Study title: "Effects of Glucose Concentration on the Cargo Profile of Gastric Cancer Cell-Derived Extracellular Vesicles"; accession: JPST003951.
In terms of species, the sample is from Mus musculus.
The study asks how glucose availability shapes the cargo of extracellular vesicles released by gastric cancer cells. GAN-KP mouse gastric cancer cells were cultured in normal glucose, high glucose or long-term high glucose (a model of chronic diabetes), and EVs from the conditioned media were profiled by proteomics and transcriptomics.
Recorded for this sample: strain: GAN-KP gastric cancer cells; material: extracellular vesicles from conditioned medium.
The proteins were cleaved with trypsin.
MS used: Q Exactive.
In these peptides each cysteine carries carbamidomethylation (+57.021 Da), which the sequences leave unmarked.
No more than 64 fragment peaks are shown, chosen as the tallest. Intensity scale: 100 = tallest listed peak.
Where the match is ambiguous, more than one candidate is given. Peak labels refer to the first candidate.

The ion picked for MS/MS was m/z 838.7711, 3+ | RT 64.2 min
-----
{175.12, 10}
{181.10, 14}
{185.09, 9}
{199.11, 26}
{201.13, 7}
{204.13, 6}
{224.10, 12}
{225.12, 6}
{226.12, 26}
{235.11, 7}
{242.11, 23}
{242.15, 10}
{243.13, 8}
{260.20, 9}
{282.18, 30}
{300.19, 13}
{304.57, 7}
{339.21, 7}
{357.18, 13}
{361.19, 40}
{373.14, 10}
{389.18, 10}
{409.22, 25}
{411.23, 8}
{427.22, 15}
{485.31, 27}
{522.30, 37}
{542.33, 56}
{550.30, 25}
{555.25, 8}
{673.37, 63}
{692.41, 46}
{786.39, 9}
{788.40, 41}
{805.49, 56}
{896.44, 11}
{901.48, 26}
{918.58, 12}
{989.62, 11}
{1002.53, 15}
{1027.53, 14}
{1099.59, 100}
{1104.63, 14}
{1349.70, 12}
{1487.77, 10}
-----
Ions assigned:
* 260.20 = y2
* 485.31 = y4
* 542.33 = y5
* 673.37 = y6
* 788.40 = y7
* 901.48 = y8
* 1002.53 = y9
* 1099.59 = y10
* 550.30 = y10 2+
* 1487.77 = y14
* 201.13 = b2
* 300.19 = b3
* 786.39 = b7
* 1027.53 = b9
* 282.18 = b3-H2O
* 896.44 = b8-H2O
* 181.10 = internal PT-H2O
* 185.09 = internal PS
* 199.11 = internal PT
* 224.10 = internal PSG-H2O
* 225.12 = internal LE-H2O
* 226.12 = internal PQ
* 242.11 = internal PSG
* 242.15 = internal QL
* 243.13 = internal LE
* 339.21 = internal QLP
* 357.18 = internal DQL
* 373.14 = internal EDQ
* 389.18 = internal PSGF
* 427.22 = internal PTID
Possible identities:
1. LSVLEEDQLPSGFPTIDMGPQLK: 99%
PTMs: none | Cleavages seen: 12 of 22 | Protein: Receptor-type tyrosine-protein phosphatase F (Ptprf, A2A8L5) | Precursor neutral mass: 2513.291 Da